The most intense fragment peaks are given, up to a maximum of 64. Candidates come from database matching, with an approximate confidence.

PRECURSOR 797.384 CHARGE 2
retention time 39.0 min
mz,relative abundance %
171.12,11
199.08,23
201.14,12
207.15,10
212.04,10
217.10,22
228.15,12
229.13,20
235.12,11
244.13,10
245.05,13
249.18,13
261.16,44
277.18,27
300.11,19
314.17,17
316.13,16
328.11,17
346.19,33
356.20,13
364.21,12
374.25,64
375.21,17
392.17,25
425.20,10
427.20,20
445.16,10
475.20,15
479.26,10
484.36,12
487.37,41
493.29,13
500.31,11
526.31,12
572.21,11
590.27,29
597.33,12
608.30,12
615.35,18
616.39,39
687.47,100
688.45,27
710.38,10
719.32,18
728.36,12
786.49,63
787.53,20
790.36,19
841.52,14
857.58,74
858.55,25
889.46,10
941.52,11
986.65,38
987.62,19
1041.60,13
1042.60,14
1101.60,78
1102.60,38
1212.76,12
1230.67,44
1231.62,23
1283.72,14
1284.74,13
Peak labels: 261.16 (y2), 374.25 (y3), 487.37 (y4), 616.39 (y5), 687.47 (y6), 786.49 (y7), 857.58 (y8), 986.65 (y9), 1101.60 (y10), 1230.67 (y11), 217.10 (b2), 364.21 (b3), 493.29 (b4), 608.30 (b5), 244.13 (y2-NH3), 356.20 (y3-H2O), 199.08 (b2-H2O), 346.19 (b3-H2O), 475.20 (b4-H2O), 590.27 (b5-H2O), 719.32 (b6-H2O), 790.36 (b7-H2O), 889.46 (b8-H2O), 375.21 (y3 13C), 688.45 (y6 13C), 787.53 (y7 13C), 858.55 (y8 13C), 987.62 (y9 13C), 1102.60 (y10 13C), 1231.62 (y11 13C)
Best match: ESFEDEAVAEILNK (confidence 0.99)
Modifications: none
Elemental formula: C69H108N16O27
Share of listed intensity explained: 68%
Bond coverage: 11 of 13
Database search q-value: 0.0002
Neutral mass: 1592.753 Da
Order taken from the database: E1-S2, N13-K14

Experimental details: Sample details: organism: enrichment culture (Acetobacterium wieringae and Comamonas sp.); material: cells; medium: H2/bicarbonate minimal medium; treatment: no isoprene; time: 10 days. Proteins were digested with trypsin. The mass spectrometer used was Orbitrap Fusion Lumos, with HCD as the fragmentation method. Expect fragment mass errors of up to 0.5 m/z.